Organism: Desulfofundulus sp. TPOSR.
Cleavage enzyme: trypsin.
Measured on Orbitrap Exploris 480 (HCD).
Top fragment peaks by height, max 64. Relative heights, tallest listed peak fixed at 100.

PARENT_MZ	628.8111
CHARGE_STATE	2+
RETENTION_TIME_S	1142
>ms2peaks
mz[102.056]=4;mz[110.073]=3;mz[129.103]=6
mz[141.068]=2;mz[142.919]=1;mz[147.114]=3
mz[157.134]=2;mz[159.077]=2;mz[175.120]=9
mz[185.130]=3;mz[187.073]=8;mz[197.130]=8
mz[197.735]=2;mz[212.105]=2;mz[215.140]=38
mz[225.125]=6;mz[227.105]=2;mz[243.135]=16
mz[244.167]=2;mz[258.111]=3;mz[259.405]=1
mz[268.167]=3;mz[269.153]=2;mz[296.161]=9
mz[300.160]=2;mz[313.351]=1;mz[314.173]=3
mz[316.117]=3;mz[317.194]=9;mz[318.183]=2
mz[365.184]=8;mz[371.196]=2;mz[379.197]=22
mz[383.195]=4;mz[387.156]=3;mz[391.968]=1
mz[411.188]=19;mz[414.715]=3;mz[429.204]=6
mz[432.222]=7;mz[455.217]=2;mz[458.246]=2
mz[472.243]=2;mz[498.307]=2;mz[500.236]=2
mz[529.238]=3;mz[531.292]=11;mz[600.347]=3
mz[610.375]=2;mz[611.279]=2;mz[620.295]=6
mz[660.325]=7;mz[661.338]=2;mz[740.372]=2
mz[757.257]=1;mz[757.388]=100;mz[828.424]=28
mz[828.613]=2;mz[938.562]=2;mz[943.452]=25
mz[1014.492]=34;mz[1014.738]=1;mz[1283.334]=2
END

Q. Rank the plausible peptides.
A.
  ELADAPEVDAAR (prob. 0.99)

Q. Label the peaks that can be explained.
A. {"102.056": "a1", "157.134": "internal LA-CO", "159.077": "internal AD-CO", "175.120": "y1", "185.130": "internal LA", "187.073": "internal AD", "215.140": "a2", "225.125": "b2-H2O", "227.105": "internal PE", "243.135": "b2", "258.111": "internal ADA", "296.161": "b3-H2O", "314.173": "b3", "317.194": "y3", "371.196": "internal LADA", "379.197": "y7²⁺", "411.188": "b4-H2O", "414.715": "y8²⁺", "429.204": "b4", "432.222": "y4", "472.243": "a5", "500.236": "b5", "531.292": "y5", "620.295": "p-NH3²⁺", "757.388": "y7", "828.424": "y8", "943.452": "y9", "1014.492": "y10"}

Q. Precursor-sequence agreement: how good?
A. A theoretical m/z of 628.8095 puts the error at +2.5 ppm.